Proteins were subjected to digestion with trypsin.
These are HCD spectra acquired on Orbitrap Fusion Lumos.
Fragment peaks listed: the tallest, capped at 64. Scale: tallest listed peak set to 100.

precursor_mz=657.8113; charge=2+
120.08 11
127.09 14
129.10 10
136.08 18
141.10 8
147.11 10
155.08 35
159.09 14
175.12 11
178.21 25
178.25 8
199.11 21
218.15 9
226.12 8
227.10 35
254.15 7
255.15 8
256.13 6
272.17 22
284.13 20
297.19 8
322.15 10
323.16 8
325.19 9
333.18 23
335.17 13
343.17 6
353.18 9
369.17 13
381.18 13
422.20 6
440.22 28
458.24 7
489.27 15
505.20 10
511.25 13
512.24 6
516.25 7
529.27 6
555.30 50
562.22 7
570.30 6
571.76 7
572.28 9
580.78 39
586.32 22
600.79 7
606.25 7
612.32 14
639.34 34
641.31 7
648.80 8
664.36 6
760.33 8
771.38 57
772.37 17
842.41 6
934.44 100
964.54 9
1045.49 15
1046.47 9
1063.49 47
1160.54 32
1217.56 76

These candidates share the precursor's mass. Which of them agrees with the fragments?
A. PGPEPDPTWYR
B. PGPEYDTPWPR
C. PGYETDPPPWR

B: PGPEYDTPWPR.

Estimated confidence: very strong, 99%
Fragment assignments: y1 at 175.12, y2 at 272.17, y4 at 555.30, y6 at 771.38, y7 at 934.44, y8 at 1063.49, y9 at 1160.54, y9^2 at 580.78, y10 at 1217.56, b2 at 155.08, b4 at 381.18, y2-NH3 at 255.15, y9-H2O^2 at 571.76, a2 at 127.09, a4 at 353.18, parent-H2O^2 at 648.80, int TP at 199.11, int PE at 227.10, int GPE at 284.13, Y immonium at 136.08, W immonium at 159.09